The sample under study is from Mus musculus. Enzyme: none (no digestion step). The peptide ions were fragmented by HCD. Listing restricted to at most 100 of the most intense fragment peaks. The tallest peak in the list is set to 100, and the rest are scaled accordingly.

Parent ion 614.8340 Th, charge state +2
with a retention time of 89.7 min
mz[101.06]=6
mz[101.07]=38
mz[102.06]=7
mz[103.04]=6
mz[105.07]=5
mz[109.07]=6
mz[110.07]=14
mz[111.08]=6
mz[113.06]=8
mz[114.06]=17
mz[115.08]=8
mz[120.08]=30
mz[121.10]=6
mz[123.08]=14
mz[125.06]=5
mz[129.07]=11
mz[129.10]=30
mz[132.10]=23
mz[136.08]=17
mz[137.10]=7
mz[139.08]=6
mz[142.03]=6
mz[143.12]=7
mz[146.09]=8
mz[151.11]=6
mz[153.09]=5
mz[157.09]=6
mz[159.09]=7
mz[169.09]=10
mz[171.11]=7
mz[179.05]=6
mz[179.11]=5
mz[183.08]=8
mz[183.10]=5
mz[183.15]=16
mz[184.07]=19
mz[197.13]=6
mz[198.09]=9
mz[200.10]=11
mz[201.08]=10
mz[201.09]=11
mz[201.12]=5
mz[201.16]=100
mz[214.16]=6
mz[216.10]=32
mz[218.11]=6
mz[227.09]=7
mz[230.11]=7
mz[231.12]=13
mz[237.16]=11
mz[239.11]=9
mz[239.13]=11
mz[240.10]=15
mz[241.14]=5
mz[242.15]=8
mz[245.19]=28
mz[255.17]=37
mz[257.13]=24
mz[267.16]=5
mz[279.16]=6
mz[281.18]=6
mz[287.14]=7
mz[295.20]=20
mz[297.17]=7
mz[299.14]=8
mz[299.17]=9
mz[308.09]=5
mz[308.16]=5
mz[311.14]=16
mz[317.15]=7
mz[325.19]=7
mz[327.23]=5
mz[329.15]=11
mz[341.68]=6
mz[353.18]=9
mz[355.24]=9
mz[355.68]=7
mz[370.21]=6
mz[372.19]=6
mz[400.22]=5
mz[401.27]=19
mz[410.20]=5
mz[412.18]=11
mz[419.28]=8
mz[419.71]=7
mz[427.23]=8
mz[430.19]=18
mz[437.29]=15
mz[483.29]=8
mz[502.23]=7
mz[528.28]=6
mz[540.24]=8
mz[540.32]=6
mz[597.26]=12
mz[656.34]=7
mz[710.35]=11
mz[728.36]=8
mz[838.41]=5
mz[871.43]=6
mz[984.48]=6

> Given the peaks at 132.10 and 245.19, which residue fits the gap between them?
The residue mass of leucine or isoleucine (L/I) is 113.08, which matches the gap of 113.09.

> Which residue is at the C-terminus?
Leucine or isoleucine, symbol L/I.

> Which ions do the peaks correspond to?
y1 132.10
y2 245.19
b1 114.06
b2 201.09
b3 329.15
b4 430.19
b7 728.36
b9 984.48
y3-H2O 355.24
y4-H2O 483.29
b2-H2O 183.08
b3-H2O 311.14
b4-H2O 412.18
b5-H2O 540.24
b6-H2O 597.26
b7-H2O 710.35
b8-H2O 838.41
Imm-Q 101.07

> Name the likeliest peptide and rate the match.
1. [+42.0106]-ASQTQGIQQLL	very strong, 99%

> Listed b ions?
b1, b2, b3, b4, b7 and b9.

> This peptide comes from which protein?
V-type proton ATPase subunit G 2 (Atp6v1g2, Q9WTT4), residues 2 to 12.